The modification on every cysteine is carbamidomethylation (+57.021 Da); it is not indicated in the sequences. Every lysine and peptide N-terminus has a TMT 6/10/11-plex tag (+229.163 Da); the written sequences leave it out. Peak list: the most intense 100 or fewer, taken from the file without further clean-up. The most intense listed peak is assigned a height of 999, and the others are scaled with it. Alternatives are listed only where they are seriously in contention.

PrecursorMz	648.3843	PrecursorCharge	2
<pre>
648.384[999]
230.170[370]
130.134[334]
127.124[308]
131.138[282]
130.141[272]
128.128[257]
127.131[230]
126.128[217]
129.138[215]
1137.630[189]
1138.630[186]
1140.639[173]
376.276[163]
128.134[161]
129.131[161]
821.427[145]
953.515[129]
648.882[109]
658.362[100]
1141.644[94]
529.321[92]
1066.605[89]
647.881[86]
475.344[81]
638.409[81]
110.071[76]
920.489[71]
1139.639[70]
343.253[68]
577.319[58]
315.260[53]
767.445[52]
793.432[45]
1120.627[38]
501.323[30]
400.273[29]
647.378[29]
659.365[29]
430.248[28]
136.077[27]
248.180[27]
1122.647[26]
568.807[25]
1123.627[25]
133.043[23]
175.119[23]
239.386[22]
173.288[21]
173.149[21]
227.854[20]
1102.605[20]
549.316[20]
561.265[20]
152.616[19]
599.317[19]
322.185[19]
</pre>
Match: LGEEYVK
Estimated confidence: 99%
Modified residues: only the fixed ones | Formula: C54[13C]8H100N10[15N]2O17 | Theoretical neutral mass: 1294.7538 Da | Precursor neutral mass: 1294.754 Da | Specificity: one end was not made by the enzyme | Stretches of unproven order: none
Interpreted peaks:
m/z 376.276: y1
m/z 475.344: y2
m/z 638.409: y3
m/z 767.445: y4
m/z 953.515: y6
m/z 343.253: b1
m/z 400.273: b2
m/z 529.321: b3
m/z 658.362: b4
m/z 821.427: b5
m/z 920.489: b6
m/z 315.260: a1
m/z 501.323: a3
m/z 793.432: a5
m/z 648.384: precursor^2+
m/z 136.077: Imm-Y
m/z 230.170: cleaved tag
m/z 126.128: tag reporter
m/z 127.124: tag reporter
m/z 127.131: tag reporter
m/z 128.128: tag reporter
m/z 128.134: tag reporter
m/z 129.131: tag reporter
m/z 129.138: tag reporter
m/z 130.134: tag reporter
m/z 130.141: tag reporter
m/z 131.138: tag reporter
m/z 648.882: precursor^2+ isotope
m/z 659.365: b4 isotope

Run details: The sample was taken from Homo sapiens. Experimental condition: material: vitreous humor. Digestion was done with trypsin. Peptides were fragmented with HCD and the spectra were recorded on Orbitrap Exploris 480.